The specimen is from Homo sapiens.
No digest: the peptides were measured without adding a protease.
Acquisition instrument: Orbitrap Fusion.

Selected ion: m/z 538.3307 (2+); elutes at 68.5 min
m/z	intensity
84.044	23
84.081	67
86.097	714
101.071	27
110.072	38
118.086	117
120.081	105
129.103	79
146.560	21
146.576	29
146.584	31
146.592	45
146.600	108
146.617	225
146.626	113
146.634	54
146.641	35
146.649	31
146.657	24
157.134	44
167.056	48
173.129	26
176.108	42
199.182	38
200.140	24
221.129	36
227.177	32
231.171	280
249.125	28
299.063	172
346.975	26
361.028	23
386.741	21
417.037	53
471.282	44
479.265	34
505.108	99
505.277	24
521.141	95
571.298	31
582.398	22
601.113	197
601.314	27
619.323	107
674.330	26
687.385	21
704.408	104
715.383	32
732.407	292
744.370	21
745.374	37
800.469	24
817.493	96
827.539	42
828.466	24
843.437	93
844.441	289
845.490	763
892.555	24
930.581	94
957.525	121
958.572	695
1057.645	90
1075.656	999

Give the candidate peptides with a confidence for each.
{"FTQKNILLV": 0.99}

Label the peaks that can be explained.
* 118.086 = y1 +V
* 231.171 = y2 +L
* 827.539 = y7
* 249.125 = b2 +FT
* 505.277 = b4 +QK
* 619.323 = b5 +N
* 732.407 = b6 +I
* 845.490 = b7 +L
* 958.572 = b8 +L
* 601.314 = b5-H2O
* 715.383 = b6-NH3
* 828.466 = b7-NH3
* 471.282 = b8-NH3^2
* 221.129 = a2
* 704.408 = a6
* 817.493 = a7
* 930.581 = a8
* 1075.656 = p
* 199.182 = IL-CO internal
* 227.177 = IL internal
* 84.044 = imm Q-NH3
* 84.081 = imm K-NH3
* 86.097 = imm L/I
* 101.071 = imm Q
* 120.081 = imm F